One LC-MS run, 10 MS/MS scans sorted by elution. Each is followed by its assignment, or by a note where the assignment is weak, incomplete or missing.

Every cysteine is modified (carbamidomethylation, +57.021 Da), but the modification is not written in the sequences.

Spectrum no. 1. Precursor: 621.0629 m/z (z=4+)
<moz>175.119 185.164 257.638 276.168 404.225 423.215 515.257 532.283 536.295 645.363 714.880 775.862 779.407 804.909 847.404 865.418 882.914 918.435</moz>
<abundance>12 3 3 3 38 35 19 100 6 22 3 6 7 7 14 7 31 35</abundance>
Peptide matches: {"VWHISQGDEEQRIDAAIQQTR isolated at M+1": "almost certain"}
Elemental formula: C105H166N34O36 | Bond coverage: 12 of 20 | Neutral mass: 2480.222 Da (M+1 peak)
Explained peaks: {"175.12": "y1", "257.64": "y4-H2O(2+)", "276.17": "y2", "404.23": "y3", "423.22": "b3", "515.26": "y4-NH3", "532.28": "y4", "536.30": "b4", "645.36": "y5", "714.88": "y12(2+)", "779.41": "y13(2+)", "847.40": "b14(2+)", "865.42": "y15(2+)", "882.91": "b15(2+)", "918.44": "b16(2+)"}

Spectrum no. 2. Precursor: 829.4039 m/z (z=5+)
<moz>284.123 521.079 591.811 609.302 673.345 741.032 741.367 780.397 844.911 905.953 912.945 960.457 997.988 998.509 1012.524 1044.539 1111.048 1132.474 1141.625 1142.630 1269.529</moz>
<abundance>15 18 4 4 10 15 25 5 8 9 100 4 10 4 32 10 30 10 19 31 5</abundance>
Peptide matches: {"HDLAVEAPHVLYVDESGSPEGLPVVFIHGGPGAGCDAQSR isolated at M+3": "about even"}
Neutral mass: 4141.983 Da (M+3 peak)
Explained peaks: {"284.12": "int. PEG", "591.81": "b11(2+)", "673.35": "b12(2+)", "741.03": "y22(3+)", "741.37": "y22(3+) isotope", "780.40": "b14(2+)", "844.91": "b15(2+)", "912.95": "y18(2+)", "960.46": "b18(2+)", "997.99": "y20(2+)", "1111.05": "y22(2+)", "1132.47": "y12", "1269.53": "y13"}

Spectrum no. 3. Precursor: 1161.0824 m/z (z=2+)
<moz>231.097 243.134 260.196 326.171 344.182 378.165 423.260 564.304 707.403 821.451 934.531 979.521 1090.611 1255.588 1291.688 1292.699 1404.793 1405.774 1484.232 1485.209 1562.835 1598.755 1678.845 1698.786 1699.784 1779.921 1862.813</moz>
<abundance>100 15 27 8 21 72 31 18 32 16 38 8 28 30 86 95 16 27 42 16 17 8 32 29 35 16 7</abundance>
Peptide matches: {"TEFYTDGTLSNGVLNGNLYLK isolated at M+2": "highly likely", "TEFYTDGTLSN[Deamidated]GVLNGNLYLK isolated at M+1": "less likely"}
Elemental formula: C104H159N25O35 | Bond coverage: 11 of 20 | Neutral mass: 2320.150 Da (M+2 peak)
Explained peaks (top candidate): {"231.10": "b2", "260.20": "y2", "378.17": "b3", "423.26": "y3", "707.40": "y6", "821.45": "y7", "934.53": "y8", "1090.61": "y10", "1291.69": "y12", "1292.70": "y12 isotope", "1404.79": "y13", "1562.84": "y15"}

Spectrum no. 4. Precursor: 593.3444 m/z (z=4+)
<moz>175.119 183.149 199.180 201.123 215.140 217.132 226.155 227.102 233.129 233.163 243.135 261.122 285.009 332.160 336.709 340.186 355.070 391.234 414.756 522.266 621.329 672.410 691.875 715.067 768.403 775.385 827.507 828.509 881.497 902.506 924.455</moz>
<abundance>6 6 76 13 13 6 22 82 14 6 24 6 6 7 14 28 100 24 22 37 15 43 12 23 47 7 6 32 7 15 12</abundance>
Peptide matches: {"LIPELPKPVPKFEIFVYSPR isolated at M+1": "highly likely"}
Elemental formula: C117H181N25O27 | Bond coverage: 7 of 19 | Neutral mass: 2369.348 Da (M+1 peak)
Explained peaks: {"175.12": "y1", "199.18": "a2", "340.19": "int. IPE", "522.27": "y4", "621.33": "y5", "691.88": "y11(2+)", "715.07": "y18(3+)", "768.40": "y6", "902.51": "y15(2+)"}

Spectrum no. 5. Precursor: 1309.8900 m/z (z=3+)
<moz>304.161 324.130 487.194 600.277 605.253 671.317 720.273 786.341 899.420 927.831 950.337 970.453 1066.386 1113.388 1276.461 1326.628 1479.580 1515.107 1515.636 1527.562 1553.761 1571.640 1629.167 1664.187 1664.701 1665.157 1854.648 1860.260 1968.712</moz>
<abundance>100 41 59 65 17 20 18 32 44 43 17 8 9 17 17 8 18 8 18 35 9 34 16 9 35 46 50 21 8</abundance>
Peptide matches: {"AHDYIADLADQLNLIEYN[Deamidated]PDDGGHYYDDDEGDER": "about even", "AHDYIADLADQLN[Deamidated]LIEYNPDDGGHYYDDDEGDER": "less likely", "AHDYIADLADQLNLIEYNPDDGGHYYDDDEGDER isolated at M+1": "less likely"}
Neutral mass: 3926.648 Da
Explained peaks (top candidate): {"304.16": "y2", "324.13": "b3", "487.19": "b4", "600.28": "b5", "605.25": "y5", "671.32": "b6", "720.27": "y6", "786.34": "b7", "899.42": "b8", "927.83": "y16(2+)", "950.34": "y8", "970.45": "b9", "1113.39": "y9", "1276.46": "y10", "1326.63": "b12", "1479.58": "y25(2+)", "1515.11": "y26(2+)", "1527.56": "y13", "1553.76": "b14", "1571.64": "y27(2+)", "1629.17": "y28(2+)", "1664.70": "y29(2+)", "1854.65": "y16", "1860.26": "y32(2+)"}

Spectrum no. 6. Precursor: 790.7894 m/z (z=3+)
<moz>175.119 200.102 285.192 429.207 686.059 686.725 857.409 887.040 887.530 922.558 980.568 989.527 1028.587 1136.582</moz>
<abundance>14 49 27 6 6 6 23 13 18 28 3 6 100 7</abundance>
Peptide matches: {"AAGLPDAPQIIGEPVRWPLLVR isolated at M+2": "about even"}
Neutral mass: 2369.346 Da (M+2 peak)
Explained peaks: {"175.12": "y1", "200.10": "b3", "1028.59": "y18(2+)"}

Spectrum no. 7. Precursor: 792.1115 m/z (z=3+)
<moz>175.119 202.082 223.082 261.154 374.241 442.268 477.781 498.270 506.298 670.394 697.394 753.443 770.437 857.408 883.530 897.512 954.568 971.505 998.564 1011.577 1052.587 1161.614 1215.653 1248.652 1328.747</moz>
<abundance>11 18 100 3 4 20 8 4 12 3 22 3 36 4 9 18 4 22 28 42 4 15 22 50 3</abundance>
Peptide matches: {"ATIKDVAALAGISYTTVSHVLNK isolated at M+2": "almost certain"}
Elemental formula: C106H178N28O33 | Bond coverage: 11 of 22 | Neutral mass: 2373.313 Da (M+2 peak)
Explained peaks: {"261.15": "y2", "374.24": "y3", "442.27": "b9(2+)", "477.78": "b10(2+)", "506.30": "b11(2+)", "697.39": "y6", "770.44": "b8", "883.53": "b9", "897.51": "y8", "954.57": "b10", "971.51": "y19-NH3(2+)", "998.56": "y9", "1011.58": "b11", "1161.61": "y10", "1248.65": "y11"}

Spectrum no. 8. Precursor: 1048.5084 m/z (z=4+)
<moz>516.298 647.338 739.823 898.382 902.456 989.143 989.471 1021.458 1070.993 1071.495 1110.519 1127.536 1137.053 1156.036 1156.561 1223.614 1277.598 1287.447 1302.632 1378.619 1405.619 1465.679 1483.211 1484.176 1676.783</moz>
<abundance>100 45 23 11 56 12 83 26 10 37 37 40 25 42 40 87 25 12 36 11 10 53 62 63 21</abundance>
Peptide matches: {"KYYANVNWALPISDNQGLVFDFNIYDTKSEGSAEYR isolated at M+3": "about even", "KYYANVNWALPISDN[Deamidated]QGLVFDFNIYDTKSEGSAEYR isolated at M+2": "less likely"}
Neutral mass: 4190.004 Da (M+3 peak)
Explained peaks (top candidate): {"898.38": "y8", "989.14": "y26(3+)", "989.47": "y26(3+) isotope", "1021.46": "y17(2+)", "1070.99": "y18(2+)", "1071.50": "y18(2+) isotope", "1110.52": "b9", "1127.54": "y10", "1156.04": "y20(2+)", "1223.61": "b10", "1405.62": "y12", "1483.21": "y26(2+)"}

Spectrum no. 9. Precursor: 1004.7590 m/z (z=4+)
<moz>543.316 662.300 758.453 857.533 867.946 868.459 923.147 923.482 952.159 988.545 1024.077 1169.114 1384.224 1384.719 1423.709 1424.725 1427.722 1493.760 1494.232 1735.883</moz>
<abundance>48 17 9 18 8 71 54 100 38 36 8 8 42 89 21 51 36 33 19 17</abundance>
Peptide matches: {"WESSLGSAVIMSPEGYLLTNNHVTSGADQIVVALKDGR isolated at M+1": "about even", "WESSLGSAVIMSPEGYLLTNN[Deamidated]HVTSGADQIVVALKDGR": "less likely", "WESSLGSAVIMSPEGYLLTN[Deamidated]NHVTSGADQIVVALKDGR": "less likely"}
Neutral mass: 4015.007 Da (M+1 peak)
Explained peaks (top candidate): {"758.45": "y7", "857.53": "y8", "923.15": "y26(3+)", "923.48": "y26(3+) isotope", "952.16": "y27(3+)", "1384.22": "y26(2+)", "1384.72": "y26(2+) isotope", "1427.72": "y27(2+)"}

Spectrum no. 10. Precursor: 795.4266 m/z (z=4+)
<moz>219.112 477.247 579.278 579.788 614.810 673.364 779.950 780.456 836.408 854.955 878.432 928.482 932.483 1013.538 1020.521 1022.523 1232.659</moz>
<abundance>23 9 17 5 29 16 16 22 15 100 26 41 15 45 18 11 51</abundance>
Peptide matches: {"FALLNTAGYSLGLFPLEHPLSVYGANNLGK isolated at M+2": "about even"}
Neutral mass: 3177.677 Da (M+2 peak)
Explained peaks: {"219.11": "b2", "477.25": "int. PLEH", "673.36": "y7", "854.96": "y16(2+)", "928.48": "y17(2+)", "1013.54": "y19(2+)", "1020.52": "b10-H2O", "1022.52": "y10", "1232.66": "y12"}

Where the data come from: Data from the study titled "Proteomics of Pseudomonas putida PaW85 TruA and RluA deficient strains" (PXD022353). The sample was prepared from Pseudomonas putida KT2440. The proteins underwent trypsin digestion. The experiment used LTQ Orbitrap XL as its mass spectrometer.